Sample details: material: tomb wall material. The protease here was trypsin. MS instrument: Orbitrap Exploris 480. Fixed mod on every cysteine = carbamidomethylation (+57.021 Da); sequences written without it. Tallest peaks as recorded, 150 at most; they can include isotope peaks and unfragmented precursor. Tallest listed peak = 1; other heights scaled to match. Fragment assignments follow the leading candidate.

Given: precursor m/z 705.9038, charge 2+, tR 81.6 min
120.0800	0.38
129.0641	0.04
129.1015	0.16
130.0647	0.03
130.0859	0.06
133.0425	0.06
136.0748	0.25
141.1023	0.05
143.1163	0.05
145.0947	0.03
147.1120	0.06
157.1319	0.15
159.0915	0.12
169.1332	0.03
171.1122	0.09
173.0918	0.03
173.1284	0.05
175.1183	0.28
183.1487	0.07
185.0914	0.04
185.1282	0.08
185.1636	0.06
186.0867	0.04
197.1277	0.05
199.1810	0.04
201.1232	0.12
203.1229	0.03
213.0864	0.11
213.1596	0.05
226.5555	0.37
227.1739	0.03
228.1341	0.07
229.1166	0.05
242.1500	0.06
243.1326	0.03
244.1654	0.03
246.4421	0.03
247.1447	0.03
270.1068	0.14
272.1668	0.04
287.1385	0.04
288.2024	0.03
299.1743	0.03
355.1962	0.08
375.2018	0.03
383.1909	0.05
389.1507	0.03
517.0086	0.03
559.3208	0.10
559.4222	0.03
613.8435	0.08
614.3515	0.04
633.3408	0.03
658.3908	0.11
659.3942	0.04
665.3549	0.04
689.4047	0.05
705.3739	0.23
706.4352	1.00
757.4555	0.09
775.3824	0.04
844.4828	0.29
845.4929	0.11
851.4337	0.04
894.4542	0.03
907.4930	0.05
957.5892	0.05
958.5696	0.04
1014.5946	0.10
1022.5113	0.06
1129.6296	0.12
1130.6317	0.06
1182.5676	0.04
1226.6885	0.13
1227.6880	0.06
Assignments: 175.12 y1 +R, 375.20 y3 +AE, 559.32 y5 +AL, 658.39 y6 +V, 757.46 y7 +V, 844.48 y8 +S, 957.59 y9 +L, 1014.59 y10 +G, 1129.63 y11 +D, 1226.69 y12 +P, 613.84 y12^2, 185.13 b2 +AL, 287.14 y2-NH3, 157.13 a2, 270.11 int. PDG, 383.19 int. LPDG, 659.39 y6 M+1, 845.49 y8 M+1, 1130.63 y11 M+1, 1227.69 y12 M+1
Possible peptides:
1. ALPDGLSVVALAER, 99%
PTMs: none
Chemical formula: C62H107N17O20
Theoretical neutral mass: 1409.7878 Da
Precursor error: +3.7 ppm
Explained intensity: 31%
Cleavages seen: 10 of 13
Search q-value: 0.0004
Precursor neutral mass: 1409.793 Da